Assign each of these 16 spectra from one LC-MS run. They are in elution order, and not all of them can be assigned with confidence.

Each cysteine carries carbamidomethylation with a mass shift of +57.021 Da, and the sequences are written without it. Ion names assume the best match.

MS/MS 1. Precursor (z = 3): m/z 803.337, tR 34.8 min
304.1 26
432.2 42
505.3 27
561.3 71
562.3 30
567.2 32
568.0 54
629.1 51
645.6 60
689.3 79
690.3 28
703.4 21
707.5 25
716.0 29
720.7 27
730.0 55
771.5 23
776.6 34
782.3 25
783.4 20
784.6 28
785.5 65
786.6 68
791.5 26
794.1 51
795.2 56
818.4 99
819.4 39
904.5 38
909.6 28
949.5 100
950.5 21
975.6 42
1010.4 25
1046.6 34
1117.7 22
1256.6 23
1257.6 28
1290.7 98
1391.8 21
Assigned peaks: 304.1 (y2+) | 432.2 (y3+) | 561.3 (y4+) | 689.3 (y5+) | 818.4 (y6+) | 949.5 (y7+) | 785.5 (y12++) | 703.4 (y17+++) | 909.6 (b9+) | 1010.4 (b10+) | 730.0 (b13++) | 795.2 (b14++) | 786.6 (b14-H2O++) | 562.3 (y4+ isotope) | 690.3 (y5+ isotope) | 819.4 (y6+ isotope) | 950.5 (y7+ isotope)
Peptide call: IGETHEGNATM(+15.99)DWMEQEQER as its M+1 isotope 0.95
Chemical formula: C97H147N29O39S2 | Bond coverage: 10 of 19 | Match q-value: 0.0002 | Measured neutral mass: 2406.989 Da (M+1 peak)

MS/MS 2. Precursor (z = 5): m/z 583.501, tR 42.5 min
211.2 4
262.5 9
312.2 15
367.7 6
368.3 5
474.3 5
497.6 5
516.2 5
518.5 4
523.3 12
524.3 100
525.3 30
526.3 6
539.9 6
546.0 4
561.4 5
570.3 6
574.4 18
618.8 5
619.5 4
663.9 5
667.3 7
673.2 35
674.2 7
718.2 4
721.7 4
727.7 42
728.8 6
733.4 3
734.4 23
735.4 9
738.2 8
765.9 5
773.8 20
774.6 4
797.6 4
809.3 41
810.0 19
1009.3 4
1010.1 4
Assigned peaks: 312.2 (y2+) | 524.3 (y4+) | 262.5 (y4++) | 734.4 (y6+) | 518.5 (b4+) | 663.9 (b11++) | 1009.3 (b18++) | 673.2 (b18+++) | 727.7 (b19+++ or b12++) | 525.3 (y4+ isotope) | 735.4 (y6+ isotope)
Peptide call: DRFVTALKEEHQVGSGVYYPIPN(+0.98)HR 0.85; else other 0.15
Chemical formula: C131H197N37O39 | Bond coverage: 6 of 24 | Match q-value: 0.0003 | Measured neutral mass: 2912.469 Da

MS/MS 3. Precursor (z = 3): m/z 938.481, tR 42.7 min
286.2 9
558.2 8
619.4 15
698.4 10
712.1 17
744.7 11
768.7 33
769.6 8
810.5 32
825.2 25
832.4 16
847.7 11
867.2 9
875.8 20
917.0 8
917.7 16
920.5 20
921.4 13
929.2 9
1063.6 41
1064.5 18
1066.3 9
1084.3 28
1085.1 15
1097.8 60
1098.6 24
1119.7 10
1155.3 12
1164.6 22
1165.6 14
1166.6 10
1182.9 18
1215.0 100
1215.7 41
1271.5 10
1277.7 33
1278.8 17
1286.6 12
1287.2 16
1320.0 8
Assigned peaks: 1063.6 (y8+) | 1164.6 (y9+) | 1277.7 (y10+) | 1097.8 (y19++) | 1215.0 (y21++) | 810.5 (y21+++) | 286.2 (b3+) | 619.4 (b6+) | 1215.7 (b12+) | 768.7 (b15++) | 698.4 (b7-H2O+) | 867.2 (b17-H2O++) | 1064.5 (y8+ isotope) | 1165.6 (y9+ isotope) | 1278.8 (y10+ isotope)
Peptide call: GVEVPHPLISAN(+0.98)AHIITPYHQTM(+15.99)DR 0.85; else other 0.15
Chemical formula: C124H193N35O38S | Bond coverage: 7 of 24 | Protein match: Adenylosuccinate synthetase (purA, U1FC49) | Measured neutral mass: 2812.421 Da

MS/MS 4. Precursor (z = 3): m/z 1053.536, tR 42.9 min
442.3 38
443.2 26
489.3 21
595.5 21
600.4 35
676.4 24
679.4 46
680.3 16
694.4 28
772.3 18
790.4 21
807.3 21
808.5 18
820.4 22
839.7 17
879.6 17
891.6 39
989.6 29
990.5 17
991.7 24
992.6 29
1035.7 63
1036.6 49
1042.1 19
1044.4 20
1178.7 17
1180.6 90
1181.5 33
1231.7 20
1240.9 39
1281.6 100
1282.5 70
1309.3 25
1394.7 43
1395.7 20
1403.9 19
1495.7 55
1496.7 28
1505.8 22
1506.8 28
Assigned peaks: 489.3 (y4+) | 820.4 (y7+) | 1178.7 (y11+) | 1240.9 (y22++) | 1309.3 (y23++) | 679.4 (b6+) | 891.6 (b8+) | 1231.7 (b11+) | 1506.8 (b27++) | 790.4 (b14-NH3++ or b14-H2O++) | 680.3 (b6+ isotope)
Peptide call: GIKENHPDVQIN(+0.98)LHCHSTTGVTMVTLQK 0.55; else GIKENHPDVQ(+0.98)INLHCHSTTGVTMVTLQK 0.15; else GIKENHPDVQINLHCHSTTGVTMVTLQK as its M+1 isotope 0.10; else other 0.20
Measured neutral mass: 3157.586 Da

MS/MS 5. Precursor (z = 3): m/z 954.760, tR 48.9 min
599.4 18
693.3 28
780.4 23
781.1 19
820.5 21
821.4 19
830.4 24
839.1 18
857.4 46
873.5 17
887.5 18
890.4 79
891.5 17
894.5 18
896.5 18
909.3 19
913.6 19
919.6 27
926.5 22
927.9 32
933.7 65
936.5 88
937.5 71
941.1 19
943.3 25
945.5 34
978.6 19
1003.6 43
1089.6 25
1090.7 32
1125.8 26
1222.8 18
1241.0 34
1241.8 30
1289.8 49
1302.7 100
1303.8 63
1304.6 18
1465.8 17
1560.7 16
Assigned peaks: 693.3 (y6+) | 830.4 (y7+) | 1090.7 (y9+) | 1302.7 (y11+) | 1465.8 (y12+) | 1003.6 (y17++) | 1089.6 (y19++) | 1289.8 (y22++) | 909.3 (y23+++) | 857.4 (b7+) | 1560.7 (b13+) | 943.3 (b16++) | 839.1 (y14-H2O++) | 820.5 (b14-H2O++ or y21-H2O+++) | 1303.8 (y11+ isotope)
Peptide call: HM(+15.99)TIWGN(+0.98)HSSTQYPDLFHTEVCGK 0.85; else other 0.15
Chemical formula: C125H180N34O40S2 | Bond coverage: 10 of 23 | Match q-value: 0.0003 | Measured neutral mass: 2861.258 Da

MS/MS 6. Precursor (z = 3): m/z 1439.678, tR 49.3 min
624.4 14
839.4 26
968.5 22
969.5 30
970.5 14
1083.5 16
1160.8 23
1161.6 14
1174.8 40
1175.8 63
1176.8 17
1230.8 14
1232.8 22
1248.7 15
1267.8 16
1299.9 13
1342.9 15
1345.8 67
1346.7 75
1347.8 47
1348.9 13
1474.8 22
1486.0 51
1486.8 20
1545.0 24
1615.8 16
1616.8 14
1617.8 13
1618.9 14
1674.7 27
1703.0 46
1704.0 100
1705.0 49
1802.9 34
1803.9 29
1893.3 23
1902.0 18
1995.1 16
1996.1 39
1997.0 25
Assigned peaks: 839.4 (y8+) | 968.5 (y9+) | 1083.5 (y10+) | 1267.8 (y12+) | 1615.8 (y15+) | 1160.8 (y21++) | 624.4 (b6+) | 1230.8 (b11+) | 1345.8 (b12+) | 1545.0 (b15+) | 1995.1 (b19+) | 1704.0 (y32-H2O++) | 1616.8 (y15+ isotope)
Peptide call: GSTHQLHEQLVDGAASTFDKYQVSVTCSAIDEHGNPTGEK as its M+3 isotope 0.60; else GSTHQLHEQLVDGAASTFDKYQ(+0.98)VSVTCSAIDEHGNPTGEK as its M+2 isotope 0.20; else other 0.20
Deamidation and a 13C precursor both add about 1 Da.
Measured neutral mass: 4316.012 Da (M+3 peak)

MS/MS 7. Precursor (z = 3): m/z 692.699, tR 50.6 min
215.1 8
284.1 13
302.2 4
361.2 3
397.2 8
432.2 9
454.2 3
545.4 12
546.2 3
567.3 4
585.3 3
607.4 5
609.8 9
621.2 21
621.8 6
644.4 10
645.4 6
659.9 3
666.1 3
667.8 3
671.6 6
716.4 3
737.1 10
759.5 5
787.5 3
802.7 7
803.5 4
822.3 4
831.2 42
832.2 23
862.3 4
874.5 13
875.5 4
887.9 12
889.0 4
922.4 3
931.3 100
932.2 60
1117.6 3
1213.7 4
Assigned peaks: 361.2 (y2+) | 432.2 (y3+) | 545.4 (y4+) | 644.4 (y5+) | 759.5 (y6+) | 874.5 (y7+) | 1213.7 (y10+) | 607.4 (y10++) | 671.6 (y11++) | 737.1 (y12++) | 802.7 (y13++) | 831.2 (y14++) | 887.9 (y15++) | 931.3 (y16++) | 621.2 (y16+++) | 215.1 (b2+) | 302.2 (b3+) | 284.1 (b3-H2O+) | 397.2 (b4-H2O+) | 585.3 (b6-H2O+) | 546.2 (y4+ isotope) | 645.4 (y5+ isotope) | 875.5 (y7+ isotope)
Peptide call: TISIGMMKPNKDDVIAWR as its M+1 isotope 0.99
Chemical formula: C91H151N25O26S2 | Bond coverage: 13 of 17 | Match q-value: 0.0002 | Measured neutral mass: 2075.075 Da (M+1 peak)

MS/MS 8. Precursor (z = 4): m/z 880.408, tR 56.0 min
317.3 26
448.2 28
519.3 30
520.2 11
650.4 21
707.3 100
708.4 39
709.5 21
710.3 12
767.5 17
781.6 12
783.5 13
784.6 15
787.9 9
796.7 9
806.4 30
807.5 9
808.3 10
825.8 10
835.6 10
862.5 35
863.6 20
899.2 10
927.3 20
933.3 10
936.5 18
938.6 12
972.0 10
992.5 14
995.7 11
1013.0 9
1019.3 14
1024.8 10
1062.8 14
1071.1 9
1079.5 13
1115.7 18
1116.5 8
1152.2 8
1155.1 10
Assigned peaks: 317.3 (y3+) | 448.2 (y4+) | 519.3 (y5+) | 650.4 (y6+) | 707.3 (y7+) | 806.4 (y8+) | 992.5 (y10+) | 1079.5 (y11+) | 796.7 (y17++) | 784.6 (b14++) | 1013.0 (b19++) | 1024.8 (b31+++) | 1155.1 (y24-H2O++) | 520.2 (y5+ isotope) | 708.4 (y7+ isotope) | 807.5 (y8+ isotope)
Peptide call: TPGHPEYGHTDFVETTTGPLGSGTSN(+0.98)AVGMAMAAR 0.70; else TPGHPEYGHTDFVETTTGPLGSGTSNAVGMAMAAR as its M+1 isotope 0.10; else other 0.20
Deamidation and a 13C precursor both add about 1 Da.
Measured neutral mass: 3517.603 Da

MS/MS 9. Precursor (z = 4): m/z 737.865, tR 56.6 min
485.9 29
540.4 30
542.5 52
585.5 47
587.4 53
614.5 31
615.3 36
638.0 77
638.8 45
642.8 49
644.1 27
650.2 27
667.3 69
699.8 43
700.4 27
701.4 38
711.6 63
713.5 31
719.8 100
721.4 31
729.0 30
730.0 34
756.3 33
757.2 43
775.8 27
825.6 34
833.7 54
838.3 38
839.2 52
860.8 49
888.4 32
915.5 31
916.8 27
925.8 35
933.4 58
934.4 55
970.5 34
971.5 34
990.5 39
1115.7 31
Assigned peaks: 775.8 (y14++) | 833.7 (y15++) | 933.4 (y17++) | 990.5 (y18++) | 667.3 (b7+) | 970.5 (b10+) | 485.9 (b10++) | 542.5 (b11++) | 699.8 (b14++) | 756.3 (b15++) | 838.3 (b16++) | 650.2 (b7-NH3+)
Peptide call: RLGVIGAN(+0.98)GMIEADIYGNVNSTHVM(+15.99)GSR 0.75; else other 0.25
Measured neutral mass: 2947.431 Da

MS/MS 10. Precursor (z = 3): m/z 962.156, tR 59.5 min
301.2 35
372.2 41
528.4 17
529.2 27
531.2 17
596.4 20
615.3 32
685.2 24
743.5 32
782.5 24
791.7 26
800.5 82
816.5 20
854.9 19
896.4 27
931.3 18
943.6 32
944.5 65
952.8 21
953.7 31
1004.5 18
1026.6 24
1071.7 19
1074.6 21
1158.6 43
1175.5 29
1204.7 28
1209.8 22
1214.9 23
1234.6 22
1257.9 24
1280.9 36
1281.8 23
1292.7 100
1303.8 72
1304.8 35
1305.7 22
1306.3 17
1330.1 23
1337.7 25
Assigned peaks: 301.2 (y3+) | 372.2 (y4+) | 528.4 (y6+) | 615.3 (y7+) | 743.5 (y9+) | 800.5 (y10+) | 1026.6 (y12+) | 791.7 (y19++) | 529.2 (b5+) | 931.3 (b9+) | 1175.5 (b11+) | 1303.8 (b12+) | 1071.7 (b22++) | 896.4 (y11-NH3+) | 1158.6 (b11-NH3+) | 782.5 (y10-H2O+ or y19-H2O++) | 1304.8 (b12+ isotope)
Peptide call: LSTQVGANCLMQPAGGN(+0.98)GTLLGGASGVAPGK 0.70; else LSTQVGANCLMQPAGGNGTLLGGASGVAPGK as its M+1 isotope 0.20
Deamidation and a 13C precursor both add about 1 Da.
Protein match: Alanine dehydrogenase (H641_02918, U1F0M3) | Measured neutral mass: 2883.446 Da

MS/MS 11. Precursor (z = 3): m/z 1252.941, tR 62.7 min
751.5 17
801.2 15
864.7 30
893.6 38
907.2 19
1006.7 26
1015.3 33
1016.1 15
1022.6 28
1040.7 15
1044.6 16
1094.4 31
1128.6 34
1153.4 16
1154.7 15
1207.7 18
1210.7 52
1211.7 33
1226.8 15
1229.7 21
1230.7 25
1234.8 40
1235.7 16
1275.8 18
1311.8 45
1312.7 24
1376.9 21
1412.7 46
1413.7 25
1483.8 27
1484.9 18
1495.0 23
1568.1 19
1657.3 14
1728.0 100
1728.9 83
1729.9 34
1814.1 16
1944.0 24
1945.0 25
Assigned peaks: 893.6 (y8+) | 1022.6 (y9+) | 1210.7 (y11+) | 1311.8 (y12+) | 1412.7 (y13+) | 1483.8 (y14+) | 1728.0 (y16+) | 864.7 (y16++) | 1944.0 (y18+) | 1275.8 (y23++) | 1495.0 (y27++) | 1207.7 (b10+) | 1814.1 (b15+) | 1015.3 (b17++) | 1657.3 (b29++) | 751.5 (b6-H2O+) | 1128.6 (b19-H2O++) | 1211.7 (y11+ isotope) | 1312.7 (y12+ isotope) | 1413.7 (y13+ isotope) | 1484.9 (y14+ isotope) | 1728.9 (y16+ isotope) | 1945.0 (y18+ isotope)
Peptide call: TLDEYFPNKVHQQ(+0.98)IVSEPFATTGMEGNYDVVAR 0.30; else TLDEYFPNKVHQ(+0.98)QIVSEPFATTGMEGNYDVVAR 0.25; else TLDEYFPNKVHQQIVSEPFATTGMEGNYDVVAR as its M+1 isotope 0.15; else TLDEYFPN(+0.98)KVHQQIVSEPFATTGMEGNYDVVAR 0.05; else other 0.25
Measured neutral mass: 3755.801 Da

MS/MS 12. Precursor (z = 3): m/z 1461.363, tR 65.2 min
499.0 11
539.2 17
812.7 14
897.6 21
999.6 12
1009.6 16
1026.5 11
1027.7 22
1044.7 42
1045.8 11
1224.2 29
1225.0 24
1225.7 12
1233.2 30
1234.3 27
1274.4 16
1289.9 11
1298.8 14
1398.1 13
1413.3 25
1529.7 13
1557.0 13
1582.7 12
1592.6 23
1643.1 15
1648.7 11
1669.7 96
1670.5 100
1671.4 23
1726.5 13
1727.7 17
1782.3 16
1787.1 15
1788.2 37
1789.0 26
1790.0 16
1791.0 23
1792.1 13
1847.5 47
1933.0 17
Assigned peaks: 1413.3 (y25++) | 1557.0 (y28++) | 1726.5 (y31++) | 1791.0 (y32++) | 1847.5 (y33++) | 1933.0 (y35++) | 1529.7 (a15+) | 1026.5 (b10-H2O+ or y9-H2O+) | 1044.7 (y9+ or b10+) | 1592.6 (b30-H2O++ or b30-NH3++) | 1669.7 (y30++ or b31++) | 1782.3 (y32-NH3++ or y32-H2O++)
Peptide call: TTDVTGNIELPEGTEM(+15.99)VMPGDN(+0.98)TTMSVHLIHPVAMEEQLK 0.30; else TTDVTGNIELPEGTEMVM(+15.99)PGDN(+0.98)TTMSVHLIHPVAMEEQLK 0.20; else TTDVTGNIELPEGTEMVM(+15.99)PGDNTTMSVHLIHPVAMEEQ(+0.98)LK 0.20; else other 0.30
The peaks do not settle the modification site.
Measured neutral mass: 4381.067 Da

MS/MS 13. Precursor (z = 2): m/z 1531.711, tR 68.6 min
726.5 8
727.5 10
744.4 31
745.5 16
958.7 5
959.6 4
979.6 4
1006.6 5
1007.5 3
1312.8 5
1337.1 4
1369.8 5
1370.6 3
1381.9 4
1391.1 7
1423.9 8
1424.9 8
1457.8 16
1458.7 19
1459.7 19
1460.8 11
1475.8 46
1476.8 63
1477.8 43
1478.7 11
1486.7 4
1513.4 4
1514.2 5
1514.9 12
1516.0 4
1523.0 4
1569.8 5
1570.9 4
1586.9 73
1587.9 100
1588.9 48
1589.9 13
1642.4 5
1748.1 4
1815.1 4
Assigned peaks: 958.7 (y7+) | 1312.8 (y11+) | 1586.9 (y14+) | 744.4 (b6+) | 1006.6 (b8+) | 1475.8 (b12+) | 1569.8 (y14-NH3+) | 726.5 (b6-H2O+) | 727.5 (b6-NH3+) | 1457.8 (b12-H2O+) | 1458.7 (b12-NH3+) | 1514.9 (b13-H2O+) | 745.5 (b6+ isotope) | 1007.5 (b8+ isotope) | 1459.7 (b12-NH3+ isotope) | 1516.0 (b13-H2O+ isotope) | 1570.9 (y14-NH3+ isotope)
Peptide call: RPVYLDMMPPCN(+0.98)GGCPAGENIQEWLR as its M+1 isotope 0.80; else RPVYLDMMPPCNGGCPAGENIQEWLR as its M+2 isotope 0.05; else other 0.15
Deamidation and a 13C precursor both add about 1 Da.
Measured neutral mass: 3061.407 Da (M+1 peak)

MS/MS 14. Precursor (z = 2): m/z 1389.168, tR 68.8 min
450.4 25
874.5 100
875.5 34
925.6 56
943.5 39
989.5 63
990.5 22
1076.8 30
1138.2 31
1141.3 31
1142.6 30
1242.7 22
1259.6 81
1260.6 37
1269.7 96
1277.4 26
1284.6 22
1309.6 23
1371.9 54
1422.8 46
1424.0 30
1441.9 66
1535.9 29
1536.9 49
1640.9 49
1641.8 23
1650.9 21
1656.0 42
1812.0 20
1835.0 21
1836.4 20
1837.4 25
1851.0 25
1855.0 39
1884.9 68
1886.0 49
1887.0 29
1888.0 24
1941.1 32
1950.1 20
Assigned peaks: 450.4 (y4+) | 874.5 (y8+) | 989.5 (y9+) | 1259.6 (y12+) | 1422.8 (y13+) | 1535.9 (y14+) | 1650.9 (y15+) | 1851.0 (y17+) | 1076.8 (y20++) | 1242.7 (b13+) | 875.5 (y8+ isotope) | 990.5 (y9+ isotope) | 1260.6 (y12+ isotope)
Peptide call: LGVIGAN(+0.98)GMIEADIYGNVN(+0.98)STHVMGSR 0.70; else other 0.30
Measured neutral mass: 2776.321 Da

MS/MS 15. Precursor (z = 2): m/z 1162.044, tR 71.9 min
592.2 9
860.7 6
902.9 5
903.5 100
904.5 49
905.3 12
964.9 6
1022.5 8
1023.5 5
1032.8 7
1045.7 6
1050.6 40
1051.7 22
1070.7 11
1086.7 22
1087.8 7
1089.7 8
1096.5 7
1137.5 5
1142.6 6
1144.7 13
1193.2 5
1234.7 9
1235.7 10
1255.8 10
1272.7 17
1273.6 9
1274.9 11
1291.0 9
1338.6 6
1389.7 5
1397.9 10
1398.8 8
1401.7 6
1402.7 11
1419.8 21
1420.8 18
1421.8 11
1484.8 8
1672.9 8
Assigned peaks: 592.2 (y5+) | 903.5 (y8+) | 1050.6 (y9+) | 1234.7 (y11+) | 1397.9 (y12+) | 1484.8 (y13+) | 1672.9 (y15+) | 1272.7 (b12+) | 1419.8 (b13+) | 1070.7 (b10-H2O+) | 1142.6 (b11-NH3+) | 1255.8 (b12-NH3+) | 1401.7 (b13-H2O+) | 1402.7 (b13-NH3+) | 904.5 (y8+ isotope) | 1051.7 (y9+ isotope) | 1273.6 (b12+ isotope) | 1398.8 (y12+ isotope) | 1420.8 (b13+ isotope)
Peptide call: VNFAAM(+15.99)GMSYALFPTLCAGER as its M+1 isotope 0.60; else VNFAAMGM(+15.99)SYALFPTLCAGER as its M+1 isotope 0.30
The peaks do not settle the modification site.
Protein match: Glycosyltransferase family 1 protein (L860_04240, A0A9X5LUZ8) | Measured neutral mass: 2322.073 Da (M+1 peak)

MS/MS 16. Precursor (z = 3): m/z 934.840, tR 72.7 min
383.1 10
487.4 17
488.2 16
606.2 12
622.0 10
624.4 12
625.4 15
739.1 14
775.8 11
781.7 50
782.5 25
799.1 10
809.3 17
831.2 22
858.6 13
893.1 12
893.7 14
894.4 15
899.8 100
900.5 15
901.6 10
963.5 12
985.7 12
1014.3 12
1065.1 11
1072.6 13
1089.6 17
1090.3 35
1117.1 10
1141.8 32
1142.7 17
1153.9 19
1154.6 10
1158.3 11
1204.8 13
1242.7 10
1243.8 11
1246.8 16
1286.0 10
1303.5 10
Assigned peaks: 487.4 (y5+) | 1141.8 (y12+) | 1242.7 (y13+) | 622.0 (y13++) | 963.5 (y19++) | 1153.9 (y24++) | 1246.8 (y26++) | 1303.5 (y27++) | 624.4 (b7+) | 1204.8 (b13+) | 831.2 (b17++) | 1158.3 (b24++) | 1089.6 (b12+ or y22++) | 1142.7 (y12+ isotope)
Peptide call: VPLGEGAPGVLVDFAHTPQAISSALAGAR as its M+1 isotope 0.90
Chemical formula: C125H201N35O38 | Bond coverage: 9 of 28 | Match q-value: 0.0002 | Protein match: UDP-N-acetylmuramoyl-L-alanyl-D-glutamate--2,6-diaminopimelate ligase (murE, U1EWU2) | Measured neutral mass: 2801.498 Da (M+1 peak)

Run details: The sample comes from Cutibacterium granulosum DSM 20700. The protease here was trypsin. How were the spectra acquired? On Orbitrap Fusion Lumos, using CID. The fragment scans are low resolution (about ±0.5 m/z).